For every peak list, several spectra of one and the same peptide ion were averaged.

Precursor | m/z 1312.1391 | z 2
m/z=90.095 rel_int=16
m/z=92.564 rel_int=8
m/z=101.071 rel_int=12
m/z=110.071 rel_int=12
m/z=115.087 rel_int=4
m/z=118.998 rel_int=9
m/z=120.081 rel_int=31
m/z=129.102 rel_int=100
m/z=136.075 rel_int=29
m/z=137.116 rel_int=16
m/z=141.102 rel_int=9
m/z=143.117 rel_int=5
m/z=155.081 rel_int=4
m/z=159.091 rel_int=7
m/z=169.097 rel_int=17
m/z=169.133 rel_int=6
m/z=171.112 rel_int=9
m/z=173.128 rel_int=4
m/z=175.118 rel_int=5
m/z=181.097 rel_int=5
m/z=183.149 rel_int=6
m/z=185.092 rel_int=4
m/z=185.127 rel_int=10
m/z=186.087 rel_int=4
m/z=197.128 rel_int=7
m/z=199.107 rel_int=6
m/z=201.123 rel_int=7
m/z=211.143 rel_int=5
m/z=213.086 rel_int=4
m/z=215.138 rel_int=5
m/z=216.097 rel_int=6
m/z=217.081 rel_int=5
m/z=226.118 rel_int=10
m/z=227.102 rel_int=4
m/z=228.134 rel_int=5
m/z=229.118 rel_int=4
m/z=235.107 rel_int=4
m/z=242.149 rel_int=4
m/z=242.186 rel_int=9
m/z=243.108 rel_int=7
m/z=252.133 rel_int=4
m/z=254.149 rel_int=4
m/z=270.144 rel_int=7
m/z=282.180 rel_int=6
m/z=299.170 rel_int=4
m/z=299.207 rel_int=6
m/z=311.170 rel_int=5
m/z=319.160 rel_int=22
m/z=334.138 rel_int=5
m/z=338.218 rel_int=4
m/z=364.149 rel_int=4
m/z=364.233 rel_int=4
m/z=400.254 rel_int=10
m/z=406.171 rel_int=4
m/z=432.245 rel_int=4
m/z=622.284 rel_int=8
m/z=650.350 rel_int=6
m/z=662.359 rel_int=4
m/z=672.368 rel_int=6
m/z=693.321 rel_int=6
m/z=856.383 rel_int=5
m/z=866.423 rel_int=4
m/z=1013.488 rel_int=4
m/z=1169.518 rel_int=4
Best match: LGKTSYSEFLSQLANQYASCLKGD
Chance of being right: 99%
Alternatives: -
Theoretical neutral mass: 2622.2636 Da | Explained intensity: 32% | Protein match: High-affinity zinc uptake system protein ZnuA (znuA, P39172) | Position in protein: 287-310 | Organism: Escherichia coli | Residues whose order the peaks leave open: L1-G2, S5-Y6, S7-E8, L10-L13, A14-Q16, S19-C20, K22-D24
Fragment matches:
m/z=90.095 rel_int=16 ion=?
m/z=92.564 rel_int=8 ion=?
m/z=101.071 rel_int=12 ion=immonium Q
m/z=110.071 rel_int=12 ion=?
m/z=115.087 rel_int=4 ion=?
m/z=118.998 rel_int=9 ion=?
m/z=120.081 rel_int=31 ion=immonium F
m/z=129.102 rel_int=100 ion=?
m/z=136.075 rel_int=29 ion=immonium Y
m/z=137.116 rel_int=16 ion=?
m/z=141.102 rel_int=9 ion=?
m/z=143.117 rel_int=5 ion=a2
m/z=155.081 rel_int=4 ion=?
m/z=159.091 rel_int=7 ion=?
m/z=169.097 rel_int=17 ion=?
m/z=169.133 rel_int=6 ion=?
m/z=171.112 rel_int=9 ion=b2
m/z=173.128 rel_int=4 ion=?
m/z=175.118 rel_int=5 ion=?
m/z=181.097 rel_int=5 ion=?
m/z=183.149 rel_int=6 ion=?
m/z=185.092 rel_int=4 ion=?
m/z=185.127 rel_int=10 ion=?
m/z=186.087 rel_int=4 ion=?
m/z=197.128 rel_int=7 ion=?
m/z=199.107 rel_int=6 ion=?
m/z=201.123 rel_int=7 ion=?
m/z=211.143 rel_int=5 ion=?
m/z=213.086 rel_int=4 ion=?
m/z=215.138 rel_int=5 ion=?
m/z=216.097 rel_int=6 ion=?
m/z=217.081 rel_int=5 ion=?
m/z=226.118 rel_int=10 ion=?
m/z=227.102 rel_int=4 ion=?
m/z=228.134 rel_int=5 ion=?
m/z=229.118 rel_int=4 ion=?
m/z=235.107 rel_int=4 ion=?
m/z=242.149 rel_int=4 ion=?
m/z=242.186 rel_int=9 ion=?
m/z=243.108 rel_int=7 ion=?
m/z=252.133 rel_int=4 ion=?
m/z=254.149 rel_int=4 ion=?
m/z=270.144 rel_int=7 ion=?
m/z=282.180 rel_int=6 ion=b3-NH3
m/z=299.170 rel_int=4 ion=internal LAN
m/z=299.207 rel_int=6 ion=b3
m/z=311.170 rel_int=5 ion=?
m/z=319.160 rel_int=22 ion=y3
m/z=334.138 rel_int=5 ion=?
m/z=338.218 rel_int=4 ion=?
m/z=364.149 rel_int=4 ion=internal SEF
m/z=364.233 rel_int=4 ion=?
m/z=400.254 rel_int=10 ion=b4
m/z=406.171 rel_int=4 ion=internal NQY
m/z=432.245 rel_int=4 ion=y4
m/z=622.284 rel_int=8 ion=y6
m/z=650.350 rel_int=6 ion=b6
m/z=662.359 rel_int=4 ion=?
m/z=672.368 rel_int=6 ion=?
m/z=693.321 rel_int=6 ion=y7
m/z=856.383 rel_int=5 ion=y8
m/z=866.423 rel_int=4 ion=b8
m/z=1013.488 rel_int=4 ion=b9
m/z=1169.518 rel_int=4 ion=y11

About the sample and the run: Material from Escherichia coli was analysed. Ion dissociation was performed by HCD.